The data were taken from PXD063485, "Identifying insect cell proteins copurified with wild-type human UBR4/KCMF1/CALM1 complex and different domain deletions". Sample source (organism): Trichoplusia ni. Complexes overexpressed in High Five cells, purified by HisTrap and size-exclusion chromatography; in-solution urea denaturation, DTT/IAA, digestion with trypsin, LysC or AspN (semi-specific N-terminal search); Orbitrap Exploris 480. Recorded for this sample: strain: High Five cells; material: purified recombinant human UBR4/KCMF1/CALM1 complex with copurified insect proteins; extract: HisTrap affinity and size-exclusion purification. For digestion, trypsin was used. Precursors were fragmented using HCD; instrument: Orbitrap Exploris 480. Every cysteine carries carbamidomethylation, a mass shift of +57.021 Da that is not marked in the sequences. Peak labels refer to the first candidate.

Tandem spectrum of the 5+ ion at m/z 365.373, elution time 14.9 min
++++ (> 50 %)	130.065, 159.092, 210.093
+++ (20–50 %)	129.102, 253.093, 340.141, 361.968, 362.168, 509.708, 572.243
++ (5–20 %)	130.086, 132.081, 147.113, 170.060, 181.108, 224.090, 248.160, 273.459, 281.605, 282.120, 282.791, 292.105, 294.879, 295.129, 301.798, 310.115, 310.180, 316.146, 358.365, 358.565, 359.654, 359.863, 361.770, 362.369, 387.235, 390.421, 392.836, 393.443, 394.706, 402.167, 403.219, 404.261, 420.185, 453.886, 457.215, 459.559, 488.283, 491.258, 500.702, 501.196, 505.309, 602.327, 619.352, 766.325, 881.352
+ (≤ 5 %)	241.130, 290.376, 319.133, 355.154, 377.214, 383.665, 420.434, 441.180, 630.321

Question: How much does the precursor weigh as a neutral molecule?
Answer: Result 1821.829 Da; calc: (m/z − 1.00728) × 5.

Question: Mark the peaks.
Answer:
m/z 147.113: y1
m/z 248.160: y2
m/z 404.261: y3
m/z 505.309: y4
m/z 619.352: y5
m/z 310.180: y5 2+
m/z 403.219: y6 2+
m/z 459.559: y11 3+
m/z 253.093: b2
m/z 310.115: b3
m/z 224.090: b4 2+
m/z 281.605: b5 2+
m/z 359.654: b6 2+
m/z 282.791: b7 3+
m/z 301.798: b8 3+
m/z 509.708: b9 2+
m/z 340.141: b9 3+
m/z 402.167: b10 3+
m/z 129.102: y1-H2O
m/z 130.086: y1-NH3
m/z 387.235: y3-NH3
m/z 488.283: y4-NH3
m/z 602.327: y5-NH3
m/z 394.706: y6-NH3 2+
m/z 292.105: b3-H2O
m/z 500.702: b9-H2O 2+
m/z 501.196: b9-NH3 2+
m/z 282.120: a3
m/z 361.770: precursor-H2O 5+
m/z 361.968: precursor-NH3 5+
m/z 457.215: internal-DRQG
m/z 159.092: Imm-W
m/z 362.168: precursor-NH3 5+ isotope
m/z 362.369: precursor-NH3 5+ 2nd isotope

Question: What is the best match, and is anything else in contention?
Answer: HDGHDRQGDWNTRTK
Reliability: near certain